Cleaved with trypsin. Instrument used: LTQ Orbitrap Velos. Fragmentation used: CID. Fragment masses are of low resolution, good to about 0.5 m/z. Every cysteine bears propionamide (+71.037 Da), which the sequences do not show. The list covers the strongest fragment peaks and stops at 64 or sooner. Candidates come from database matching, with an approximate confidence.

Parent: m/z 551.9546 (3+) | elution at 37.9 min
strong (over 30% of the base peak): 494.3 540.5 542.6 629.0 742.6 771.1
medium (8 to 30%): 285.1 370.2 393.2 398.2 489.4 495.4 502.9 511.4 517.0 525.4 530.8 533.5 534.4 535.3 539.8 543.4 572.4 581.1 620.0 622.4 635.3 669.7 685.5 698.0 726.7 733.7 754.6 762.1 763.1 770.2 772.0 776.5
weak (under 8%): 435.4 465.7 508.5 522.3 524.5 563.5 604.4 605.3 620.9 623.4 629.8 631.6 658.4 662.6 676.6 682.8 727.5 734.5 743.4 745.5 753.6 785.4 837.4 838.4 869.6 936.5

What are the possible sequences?
LGNILKDDYQTVM[Oxidation]K
Reliability: secure, 99%

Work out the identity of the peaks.
b3	285.1
a4	370.2
y3	393.2
b4	398.2
b8²⁺	435.4
y4	494.3
y4 M+1	495.4
b5	511.4
b9²⁺	517.0
b10²⁺	581.1
y5-H2O	604.4
y10²⁺	629.0
b11²⁺	631.6
y11²⁺	685.5
y12²⁺	742.6
b13²⁺ or b7	754.6
y13²⁺	771.1
y6	785.4
b8	869.6

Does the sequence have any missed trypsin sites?
n = 1; after K6.

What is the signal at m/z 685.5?
You are looking at y11²⁺ at m/z 685.5, which corresponds to the last 11 residues (ILKDDYQTVMK), charge 2+.

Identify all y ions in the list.
y3, y4, y6, y10, y11, y12 and y13.

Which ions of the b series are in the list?
b3, b4, b5, b8, b9, b10 and b11.